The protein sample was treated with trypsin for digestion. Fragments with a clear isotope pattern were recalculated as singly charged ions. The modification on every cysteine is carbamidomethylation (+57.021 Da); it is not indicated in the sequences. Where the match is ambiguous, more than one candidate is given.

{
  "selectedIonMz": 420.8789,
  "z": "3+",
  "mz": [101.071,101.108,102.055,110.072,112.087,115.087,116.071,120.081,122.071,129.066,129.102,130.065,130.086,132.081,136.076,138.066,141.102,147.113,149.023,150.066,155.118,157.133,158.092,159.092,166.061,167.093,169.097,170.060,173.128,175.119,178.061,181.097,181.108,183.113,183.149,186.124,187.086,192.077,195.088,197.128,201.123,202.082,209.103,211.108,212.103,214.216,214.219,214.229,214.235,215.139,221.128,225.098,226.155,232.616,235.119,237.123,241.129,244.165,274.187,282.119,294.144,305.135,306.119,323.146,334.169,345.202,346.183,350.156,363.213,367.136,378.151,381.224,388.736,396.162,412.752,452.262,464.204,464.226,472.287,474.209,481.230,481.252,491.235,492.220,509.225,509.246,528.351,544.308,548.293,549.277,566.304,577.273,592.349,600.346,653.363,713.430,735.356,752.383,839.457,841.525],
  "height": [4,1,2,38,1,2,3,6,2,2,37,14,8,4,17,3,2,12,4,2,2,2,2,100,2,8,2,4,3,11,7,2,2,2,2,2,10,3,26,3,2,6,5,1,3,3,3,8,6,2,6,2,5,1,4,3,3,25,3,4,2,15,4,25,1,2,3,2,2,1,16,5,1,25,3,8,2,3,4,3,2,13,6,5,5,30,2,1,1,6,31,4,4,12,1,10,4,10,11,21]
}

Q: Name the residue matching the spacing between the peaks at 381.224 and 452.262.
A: Gap 71.038: alanine (A), residue mass 71.037.

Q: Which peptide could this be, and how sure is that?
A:
* GHSNIWNAHPK - firm

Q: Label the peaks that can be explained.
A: 159.092 = immonium W, 110.072 = immonium H, 129.102 = y1-H2O, 566.304 = y5, 509.246 = b5, 195.088 = b2, 244.165 = y2, 323.146 = int NAH, 396.162 = b4, 378.151 = b4-H2O, 481.252 = a5, 147.113 = y1, 752.383 = y6, 452.262 = y4, 130.086 = y1-NH3, 167.093 = a2, 549.277 = y5-NH3, 202.082 = int SN, 491.235 = b5-H2O, 226.155 = y2-H2O, 209.103 = int AH, 492.220 = b5-NH3, 509.225 = int WNAH, 381.224 = y3, 735.356 = y6-NH3, 282.119 = b3, 235.119 = int HP, 363.213 = y3-H2O, 181.108 = int AH-CO, 225.098 = int HS, 101.108 = immonium K

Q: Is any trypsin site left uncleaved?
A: No.

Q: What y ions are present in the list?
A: y1, y2, y3, y4, y5 and y6.